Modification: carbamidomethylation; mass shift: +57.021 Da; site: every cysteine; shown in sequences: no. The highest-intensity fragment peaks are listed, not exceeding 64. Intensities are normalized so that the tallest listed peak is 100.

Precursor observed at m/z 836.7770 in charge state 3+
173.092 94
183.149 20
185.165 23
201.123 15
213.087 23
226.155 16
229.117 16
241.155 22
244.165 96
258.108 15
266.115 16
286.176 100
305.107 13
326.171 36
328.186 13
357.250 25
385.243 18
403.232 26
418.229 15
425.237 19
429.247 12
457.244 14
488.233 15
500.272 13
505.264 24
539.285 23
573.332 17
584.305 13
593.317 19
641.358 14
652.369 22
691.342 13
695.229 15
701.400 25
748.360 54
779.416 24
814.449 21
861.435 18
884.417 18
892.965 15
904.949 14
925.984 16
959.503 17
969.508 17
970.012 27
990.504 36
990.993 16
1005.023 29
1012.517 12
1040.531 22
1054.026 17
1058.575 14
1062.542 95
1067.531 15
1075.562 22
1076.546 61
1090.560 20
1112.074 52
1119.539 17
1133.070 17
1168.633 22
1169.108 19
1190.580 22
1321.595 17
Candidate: TALVDASGVASLLTTAEAVITEIPK and a calcium ion in place of two protons (+37.947 Da), position not fixed by the fragments
Est. probability: 40%
Alternative assignments: -
Neutral mass: 2507.309 Da
Annotation:
m/z 173.092: b2
m/z 226.155: y2-H2O
m/z 244.165: y2
m/z 286.176: b3
m/z 328.186: internal LVD
m/z 357.250: y3
m/z 385.243: b4
m/z 500.272: b5
m/z 779.416: y23^3
m/z 925.984: y18^2
m/z 969.508: y19^2
m/z 970.012: y19^2+i
m/z 1005.023: y20^2
m/z 1054.026: y21-NH3^2
m/z 1062.542: y21^2
m/z 1112.074: y22^2

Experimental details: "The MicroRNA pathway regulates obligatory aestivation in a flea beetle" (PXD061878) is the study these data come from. The sample under study is from Psylliodes chrysocephalus. Sample details: material: whole body, adult females (pool of 4). The digestion used trypsin. Acquisition details: instrument Q Exactive, fragmentation HCD.